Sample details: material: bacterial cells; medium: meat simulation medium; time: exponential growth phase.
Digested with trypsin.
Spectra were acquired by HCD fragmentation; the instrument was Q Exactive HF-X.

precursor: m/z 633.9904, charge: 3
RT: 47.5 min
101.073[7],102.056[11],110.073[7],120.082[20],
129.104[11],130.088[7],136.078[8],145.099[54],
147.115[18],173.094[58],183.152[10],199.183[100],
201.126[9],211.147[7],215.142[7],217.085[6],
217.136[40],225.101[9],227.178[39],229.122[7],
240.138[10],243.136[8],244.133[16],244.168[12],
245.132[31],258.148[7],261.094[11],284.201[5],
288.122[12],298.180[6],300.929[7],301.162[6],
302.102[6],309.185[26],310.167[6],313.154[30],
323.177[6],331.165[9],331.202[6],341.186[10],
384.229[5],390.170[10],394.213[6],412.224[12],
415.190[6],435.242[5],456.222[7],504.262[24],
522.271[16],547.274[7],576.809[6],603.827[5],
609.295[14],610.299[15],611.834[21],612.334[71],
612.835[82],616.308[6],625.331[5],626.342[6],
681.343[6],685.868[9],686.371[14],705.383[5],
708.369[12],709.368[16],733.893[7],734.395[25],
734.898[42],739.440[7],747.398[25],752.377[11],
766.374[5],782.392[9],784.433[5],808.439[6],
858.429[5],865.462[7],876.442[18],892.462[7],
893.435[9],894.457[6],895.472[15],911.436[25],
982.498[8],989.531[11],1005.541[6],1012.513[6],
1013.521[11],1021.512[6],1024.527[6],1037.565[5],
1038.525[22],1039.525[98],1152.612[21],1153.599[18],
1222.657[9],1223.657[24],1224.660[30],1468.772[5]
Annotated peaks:
| m/z | ion |
|---|---|
| 911.44 | b8 |
| 747.40 | y7 |
| 504.26 | b5-H2O |
| 876.44 | y8 |
| 147.12 | y1 |
| 522.27 | b5 |
| 244.17 | y2 |
| 102.06 | Imm-E |
| 129.10 | y1-H2O |
| 989.53 | y9 |
| 225.10 | b2 |
| 782.39 | b7 |
| 136.08 | Imm-Y |
| 130.09 | y1-NH3 |
| 547.27 | y5 |
| 110.07 | Imm-H |
| 456.22 | b8^2+ |
| 301.16 | b6-H2O^2+ |
| 331.20 | y3 |
| 1024.53 | b9 |
| 310.17 | b6^2+ |
| 858.43 | y8-H2O |
| 435.24 | b4 |
Best match: HSPLSPYELELSTDSPK (probable, 90%)
Elemental formula: C84H130N20O30
Theoretical neutral mass: 1898.9262 Da
Share of listed intensity explained: 16%
Cleavages seen: 12 of 16
Protein match: GntR family transcriptional regulator (KIJ07_03270, A0ABS7V326)
Protein positions: 128-144
Protein's organism: Leuconostoc gelidum
Observed mass: 1898.949 Da
Looks chimeric with: ILGSSVVGFEEK, charge 2, m/z 632.85; its peaks: b2 227.18, b3 284.20, y5 609.30, y6 708.37, y10 1038.53